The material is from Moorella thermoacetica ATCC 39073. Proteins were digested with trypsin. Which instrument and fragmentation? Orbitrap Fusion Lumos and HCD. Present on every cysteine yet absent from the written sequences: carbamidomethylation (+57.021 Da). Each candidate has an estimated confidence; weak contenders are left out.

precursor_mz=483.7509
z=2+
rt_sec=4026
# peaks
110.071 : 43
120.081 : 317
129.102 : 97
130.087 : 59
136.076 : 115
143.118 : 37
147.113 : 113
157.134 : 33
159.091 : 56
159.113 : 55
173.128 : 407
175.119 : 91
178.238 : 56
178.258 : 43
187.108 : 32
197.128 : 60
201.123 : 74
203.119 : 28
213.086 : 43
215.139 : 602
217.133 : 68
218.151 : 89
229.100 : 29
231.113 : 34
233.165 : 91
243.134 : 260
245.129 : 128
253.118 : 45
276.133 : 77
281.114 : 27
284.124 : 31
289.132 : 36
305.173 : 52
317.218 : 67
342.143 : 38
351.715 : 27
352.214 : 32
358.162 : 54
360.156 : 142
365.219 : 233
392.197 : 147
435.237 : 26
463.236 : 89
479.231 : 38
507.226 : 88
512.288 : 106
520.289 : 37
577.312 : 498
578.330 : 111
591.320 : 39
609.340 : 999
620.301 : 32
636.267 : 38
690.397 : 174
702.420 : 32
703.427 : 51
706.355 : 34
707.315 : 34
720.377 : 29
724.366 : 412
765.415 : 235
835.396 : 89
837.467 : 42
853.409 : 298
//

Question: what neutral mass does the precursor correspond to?
965.487 Da, i.e. (m/z − 1.00728) × 2.

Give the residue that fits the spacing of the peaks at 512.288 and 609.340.
The separation is 97.052, consistent with proline (P) at residue mass 97.053.

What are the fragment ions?
120.081,F immonium
129.102,y1-H2O
130.087,y1-NH3
147.113,y1
201.123,y2-NH3
213.086,internal DP
215.139,a2
217.133,internal PF-CO
218.151,y2
243.134,b2
245.129,internal PF
305.173,y5^2
358.162,b3
360.156,internal DPF
365.219,y3
392.197,internal PFF
463.236,internal PFFA
507.226,internal DPFF
512.288,y4
609.340,y5
706.355,y6-H2O
724.366,y6
835.396,y7-H2O
853.409,y7

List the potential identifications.
LEDPFFAK
Probability: 99%
Probably co-isolated: GAFIGLTMR [z=2] - y1 175.119, b3 276.133, y4 520.289, y5 577.312, y6 690.397, y7 837.467